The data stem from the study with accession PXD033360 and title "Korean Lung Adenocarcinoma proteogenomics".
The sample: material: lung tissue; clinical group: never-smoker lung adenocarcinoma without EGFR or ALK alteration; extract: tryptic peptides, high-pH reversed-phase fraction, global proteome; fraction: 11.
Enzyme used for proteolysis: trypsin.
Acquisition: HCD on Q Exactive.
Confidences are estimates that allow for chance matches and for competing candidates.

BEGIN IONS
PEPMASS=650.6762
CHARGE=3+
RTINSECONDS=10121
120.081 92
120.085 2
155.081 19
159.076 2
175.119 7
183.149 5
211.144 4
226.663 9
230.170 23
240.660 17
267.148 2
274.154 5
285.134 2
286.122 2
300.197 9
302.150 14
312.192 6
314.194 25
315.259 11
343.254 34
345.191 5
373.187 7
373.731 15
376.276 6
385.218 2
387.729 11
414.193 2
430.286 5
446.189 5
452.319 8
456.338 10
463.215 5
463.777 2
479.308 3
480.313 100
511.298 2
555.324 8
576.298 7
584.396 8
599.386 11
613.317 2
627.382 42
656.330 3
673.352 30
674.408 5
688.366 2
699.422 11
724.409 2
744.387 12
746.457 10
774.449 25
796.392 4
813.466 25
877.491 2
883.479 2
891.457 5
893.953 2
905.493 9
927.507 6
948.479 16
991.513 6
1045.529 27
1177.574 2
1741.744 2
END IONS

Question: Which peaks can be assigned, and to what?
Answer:
| m/z | ion |
|---|---|
| 120.081 | immonium F |
| 155.081 | int. PG |
| 183.149 | int. PL-CO |
| 211.144 | int. PL |
| 230.170 | tag ion |
| 240.660 | b2^2+ |
| 285.134 | int. HF |
| 286.122 | int. MPG |
| 302.150 | int. PGF |
| 312.192 | int. PLT |
| 314.194 | b3^2+ |
| 315.259 | a1 |
| 343.254 | b1 |
| 373.187 | int. PGFA |
| 387.729 | b4^2+ |
| 446.189 | y5-NH3 |
| 452.319 | a2 |
| 463.215 | y5 |
| 480.313 | b2 |
| 576.298 | y6 |
| 599.386 | a3 |
| 627.382 | b3 |
| 656.330 | y7-NH3 |
| 673.352 | y7 |
| 744.387 | y8 |
| 746.457 | a4 |
| 774.449 | b4 |
| 877.491 | a5 |
| 891.457 | y9 |
| 905.493 | b5 |
| 948.479 | y10 |
| 1045.529 | y11 |

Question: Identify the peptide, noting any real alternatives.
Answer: [+229.1629]-LHFFMPGFAPLTAQGS (prob. 0.99)

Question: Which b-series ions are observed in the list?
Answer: b1, b2, b3, b4 and b5.

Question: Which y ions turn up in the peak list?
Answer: y5, y6, y7, y8, y9, y10 and y11.

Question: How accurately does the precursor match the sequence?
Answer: Since the calculated m/z is 650.6764, the error works out to -0.2 ppm.